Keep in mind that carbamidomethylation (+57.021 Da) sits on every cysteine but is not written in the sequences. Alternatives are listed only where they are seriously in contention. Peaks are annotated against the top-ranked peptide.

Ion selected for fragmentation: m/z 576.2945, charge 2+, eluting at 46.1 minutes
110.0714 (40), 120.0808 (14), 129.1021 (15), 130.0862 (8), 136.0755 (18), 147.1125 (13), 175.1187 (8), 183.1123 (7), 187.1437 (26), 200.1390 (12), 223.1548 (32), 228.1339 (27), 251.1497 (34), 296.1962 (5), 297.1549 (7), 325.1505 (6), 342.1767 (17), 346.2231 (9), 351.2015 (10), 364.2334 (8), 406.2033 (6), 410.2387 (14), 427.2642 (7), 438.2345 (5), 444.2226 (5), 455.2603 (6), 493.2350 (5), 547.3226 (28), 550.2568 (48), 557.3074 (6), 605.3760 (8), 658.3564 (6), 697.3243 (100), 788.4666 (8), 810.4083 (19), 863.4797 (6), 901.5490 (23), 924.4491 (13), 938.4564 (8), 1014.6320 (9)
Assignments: 175.12 [y1 +R]; 406.20 [y4 +GSS]; 493.24 [y5 +S]; 550.26 [y6 +G]; 697.32 [y7 +F]; 810.41 [y8 +I]; 924.45 [y9 +N]; 228.13 [b3 +GGL]; 342.18 [b4 +N]; 455.26 [b5 +I]; 325.15 [b4-NH3]; 438.23 [b5-NH3]; 200.14 [a3]; 427.26 [a5]; 120.08 [F immonium]
Candidate peptides:
- GGLNIFGSGSSR (confidence 99%)
Molecular formula: C48H78N16O17 | Precursor error: +1.2 ppm | Intensity explained: 46% | Protein: Caspase-3-like isoform X1 (LOC116303938, A0A6P8IR53) | Termini: one end was not made by the enzyme

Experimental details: The sample was taken from Actinia fragacea. Conditions of this sample: material: nematocysts; extract: SDT buffer protein extract, trypsin digest. Proteolysis: trypsin. Note that the instrument was Q Exactive HF.